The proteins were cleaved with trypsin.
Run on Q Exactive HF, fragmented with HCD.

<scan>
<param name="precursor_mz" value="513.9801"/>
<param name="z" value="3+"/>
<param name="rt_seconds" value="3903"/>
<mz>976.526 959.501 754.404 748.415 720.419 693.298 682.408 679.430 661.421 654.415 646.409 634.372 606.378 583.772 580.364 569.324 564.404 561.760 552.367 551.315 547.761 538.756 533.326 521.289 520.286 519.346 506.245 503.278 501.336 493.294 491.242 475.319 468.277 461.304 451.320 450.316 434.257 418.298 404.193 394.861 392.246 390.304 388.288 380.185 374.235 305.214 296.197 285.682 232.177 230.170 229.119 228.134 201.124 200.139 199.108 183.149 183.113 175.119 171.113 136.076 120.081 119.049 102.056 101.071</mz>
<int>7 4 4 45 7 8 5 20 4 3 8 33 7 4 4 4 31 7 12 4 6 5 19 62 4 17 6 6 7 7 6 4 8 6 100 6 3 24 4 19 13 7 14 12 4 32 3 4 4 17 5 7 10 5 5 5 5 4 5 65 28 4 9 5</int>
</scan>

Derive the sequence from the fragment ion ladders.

The neutral mass is 1538.918 Da for the 3+ precursor at m/z 513.9801.

Series: y; read from: C-terminus; start: water plus a proton (19.018):
y1 451.320: +432.302 = K(+304.21)
y2 564.404: +113.084 = L/I
y3 679.430: +115.026 = D
Difference between MH+ and the last y ion: 860.50 = a gap (residues unknown)

With a proton (1.007) as the starting point, the b ladder from the N-terminus reads:
b1 392.246: +391.239 = S with the terminal +304.21
b2 521.289: +129.043 = E
b3 634.372: +113.083 = L/I
b4 748.415: +114.043 = N
b6 976.526: +228.111 = possibly D + L/I, or E + V, or M + P (order not shown)
From the final b ion to the full peptide (MH+, water subtracted): 545.39 = possibly K(+304.21) + L/I (order not shown)

b 748.415 plus y 679.430 differs from the neutral mass plus two protons by 113.09 = L/I

The matched peptide is [TMTpro]-SELNLDLK[TMTpro], calculated mass 1538.917 Da. Note that the steps do not separate L from I.

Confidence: 99%
Fragment annotation: 102.056 (Imm-E), 200.139 (LN-CO internal), 201.124 (LD-CO internal), 228.134 (LN internal), 229.119 (LD internal), 305.214 (tag ion), 392.246 (b1), 451.320 (y1), 493.294 (a2), 503.278 (b2-H2O), 521.289 (b2), 564.404 (y2), 606.378 (a3), 634.372 (b3), 661.421 (y3-H2O), 679.430 (y3), 720.419 (a4), 748.415 (b4), 959.501 (b6-NH3), 976.526 (b6)